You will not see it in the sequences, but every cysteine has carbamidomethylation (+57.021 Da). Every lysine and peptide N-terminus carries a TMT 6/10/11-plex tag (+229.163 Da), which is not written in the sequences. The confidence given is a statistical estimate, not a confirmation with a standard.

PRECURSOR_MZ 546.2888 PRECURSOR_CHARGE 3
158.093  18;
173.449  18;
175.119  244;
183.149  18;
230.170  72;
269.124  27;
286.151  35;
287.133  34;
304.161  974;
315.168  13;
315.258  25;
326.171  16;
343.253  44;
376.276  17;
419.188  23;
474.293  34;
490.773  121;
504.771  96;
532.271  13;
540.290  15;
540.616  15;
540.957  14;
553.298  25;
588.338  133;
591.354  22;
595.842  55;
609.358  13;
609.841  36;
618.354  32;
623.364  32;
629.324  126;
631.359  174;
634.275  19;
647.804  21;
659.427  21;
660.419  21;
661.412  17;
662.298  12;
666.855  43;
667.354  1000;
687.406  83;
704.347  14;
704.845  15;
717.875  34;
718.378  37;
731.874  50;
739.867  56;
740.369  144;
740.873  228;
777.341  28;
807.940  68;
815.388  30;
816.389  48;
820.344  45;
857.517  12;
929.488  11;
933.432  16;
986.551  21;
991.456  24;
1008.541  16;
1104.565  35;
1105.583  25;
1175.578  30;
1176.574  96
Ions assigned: 175.119: y1 +R, 304.161: y2 +E, 419.188: y3 +D, 532.271: y4 +I, 629.324: y5 +P, 315.168: y5^2, 647.804: y11^2, 343.253: b1 +I, 474.293: b2 +M, 588.338: b3 +N, 687.406: b4 +V, 857.517: b6 +LG, 1008.541: b7 +E(na), 1105.583: b8 +P, 158.093: y1-NH3, 286.151: y2-H2O, 287.133: y2-NH3, 820.344: y7-NH3, 933.432: y8-NH3, 315.258: a1, 540.290: p-H2O^3, 540.616: p-NH3^3, 326.171: int. PID, 230.170: cleaved tag
Candidate peptides: {"IMNVLGEPIDER plus a sodium ion in place of a proton (+21.982 Da), site not determined": "90%"}
Precursor neutral mass: 1635.845 Da

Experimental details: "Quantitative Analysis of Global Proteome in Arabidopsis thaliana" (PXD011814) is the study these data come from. Organism(s): Arabidopsis thaliana. Sample conditions: material: seedling. Digest: trypsin. The instrument was Q Exactive, and the fragmentation method was HCD.